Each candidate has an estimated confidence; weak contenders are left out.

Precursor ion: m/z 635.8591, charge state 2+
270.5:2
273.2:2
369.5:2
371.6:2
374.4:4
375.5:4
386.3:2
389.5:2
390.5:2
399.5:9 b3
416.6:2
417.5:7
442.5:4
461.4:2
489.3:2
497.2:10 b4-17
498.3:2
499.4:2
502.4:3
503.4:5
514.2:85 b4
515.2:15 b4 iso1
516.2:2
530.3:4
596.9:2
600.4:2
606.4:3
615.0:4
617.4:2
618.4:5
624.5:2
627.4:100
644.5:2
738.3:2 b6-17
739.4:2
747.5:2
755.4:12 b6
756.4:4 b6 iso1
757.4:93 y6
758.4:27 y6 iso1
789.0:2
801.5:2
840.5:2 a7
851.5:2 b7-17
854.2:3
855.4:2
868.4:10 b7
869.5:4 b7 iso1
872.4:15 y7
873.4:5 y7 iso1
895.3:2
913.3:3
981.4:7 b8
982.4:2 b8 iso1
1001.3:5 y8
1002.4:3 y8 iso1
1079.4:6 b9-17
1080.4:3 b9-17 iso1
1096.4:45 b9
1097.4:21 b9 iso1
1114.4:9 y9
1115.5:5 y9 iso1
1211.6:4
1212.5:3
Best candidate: RLEDLQLIDR (confidence 99%)
Bonds covered: 8 of 9 | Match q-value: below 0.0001 | Precursor neutral mass: 1269.704 Da

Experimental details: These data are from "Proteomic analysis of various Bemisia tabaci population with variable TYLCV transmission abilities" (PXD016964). Species: Bemisia tabaci. Recorded for this sample: material: whole adult insects; medium: cotton seedlings. The proteins had been digested by trypsin. The experiment used LTQ Orbitrap Velos as its mass spectrometer. Fragment tolerance: 0.5 m/z.